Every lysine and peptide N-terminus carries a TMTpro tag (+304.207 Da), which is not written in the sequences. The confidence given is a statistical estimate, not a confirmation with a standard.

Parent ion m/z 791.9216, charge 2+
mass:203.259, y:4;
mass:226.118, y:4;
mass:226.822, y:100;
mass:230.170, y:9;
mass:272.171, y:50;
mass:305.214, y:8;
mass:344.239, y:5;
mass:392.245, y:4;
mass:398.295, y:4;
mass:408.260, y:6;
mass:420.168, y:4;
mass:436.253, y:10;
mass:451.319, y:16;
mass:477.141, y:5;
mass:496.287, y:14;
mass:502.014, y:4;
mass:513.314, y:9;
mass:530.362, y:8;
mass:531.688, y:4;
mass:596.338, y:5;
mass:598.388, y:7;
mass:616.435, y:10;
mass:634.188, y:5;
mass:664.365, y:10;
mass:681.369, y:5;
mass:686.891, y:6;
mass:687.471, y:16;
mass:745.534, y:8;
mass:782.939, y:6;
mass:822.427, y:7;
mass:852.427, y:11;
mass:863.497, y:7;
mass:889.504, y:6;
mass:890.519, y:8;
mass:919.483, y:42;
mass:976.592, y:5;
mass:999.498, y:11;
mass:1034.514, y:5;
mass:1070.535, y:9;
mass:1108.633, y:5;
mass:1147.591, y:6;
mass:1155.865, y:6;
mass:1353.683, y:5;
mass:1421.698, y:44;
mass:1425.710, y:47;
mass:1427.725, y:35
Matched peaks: y4 at 513.31 | y8 at 919.48 | y9 +D at 1034.51 | y10 +L at 1147.59 | b1 +M at 436.25 | b3 +LD at 664.37 | b5 +MG at 852.43 | b6 +F at 999.50 | b7 +A at 1070.54 | y4-NH3 at 496.29 | a1 at 408.26 | intact tag at 305.21
Best match: MLDMGFAPQLR - 0.99
Elemental formula: C64[13C]7H116N16[15N]2O18S2
Monoisotopic mass: 1581.8332 Da
Share of listed intensity explained: 23%
Protein match: ATP-dependent RNA helicase (B9G79_16745, A0A1Z3NCA9)
Species: Bdellovibrio bacteriovorus
Measured neutral mass: 1581.829 Da
Order not fixed by the main ion series: M4-G5, P8-R11

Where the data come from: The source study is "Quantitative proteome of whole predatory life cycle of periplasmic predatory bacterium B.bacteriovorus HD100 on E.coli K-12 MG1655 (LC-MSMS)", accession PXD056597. The specimen is from Bdellovibrio bacteriovorus HD100. Sample details: strain: HD100 and K-12 MG1655; material: cell pellet; genotype: wild type; medium: Ca/HEPES buffer. The protease used was trypsin. The mass spectrometer used for acquisition was Orbitrap Fusion Lumos.